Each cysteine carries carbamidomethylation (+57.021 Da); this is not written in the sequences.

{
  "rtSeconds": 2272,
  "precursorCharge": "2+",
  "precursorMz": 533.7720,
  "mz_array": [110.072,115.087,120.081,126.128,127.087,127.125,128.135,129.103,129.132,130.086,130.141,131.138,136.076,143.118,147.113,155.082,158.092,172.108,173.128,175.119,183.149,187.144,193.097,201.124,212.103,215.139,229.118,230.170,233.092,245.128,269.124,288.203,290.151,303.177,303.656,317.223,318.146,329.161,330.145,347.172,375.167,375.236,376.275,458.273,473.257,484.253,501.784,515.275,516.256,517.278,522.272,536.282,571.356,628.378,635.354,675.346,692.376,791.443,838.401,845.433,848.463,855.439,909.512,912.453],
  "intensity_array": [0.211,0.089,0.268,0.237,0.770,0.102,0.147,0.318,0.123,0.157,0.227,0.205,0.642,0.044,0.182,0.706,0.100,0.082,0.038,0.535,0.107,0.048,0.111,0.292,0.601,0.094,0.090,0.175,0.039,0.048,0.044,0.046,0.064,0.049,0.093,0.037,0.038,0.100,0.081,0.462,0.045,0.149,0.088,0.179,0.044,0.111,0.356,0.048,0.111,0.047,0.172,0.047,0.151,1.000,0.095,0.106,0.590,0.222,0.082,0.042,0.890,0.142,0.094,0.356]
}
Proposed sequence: GPGYGIM(ox)SIR, 80%; GPGYGLM(ox)SIR, 20%
Explained peaks, taking the likeliest candidate: {"175.12": "y1", "288.20": "y2", "375.24": "y3", "522.27": "y4", "635.35": "y5", "692.38": "y6", "855.44": "y7", "912.45": "y8", "155.08": "b2", "212.10": "b3", "375.17": "b4", "158.09": "y1-17", "458.27": "y4-64", "571.36": "y5-64", "628.38": "y6-64", "675.35": "y6-17", "791.44": "y7-64", "848.46": "y8-64", "127.09": "a2", "347.17": "a4", "318.15": "internal PGY", "136.08": "Imm-Y"}

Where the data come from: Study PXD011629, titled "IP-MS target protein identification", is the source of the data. The peptides come from proteins digested with trypsin. MS2 fragmentation method: HCD.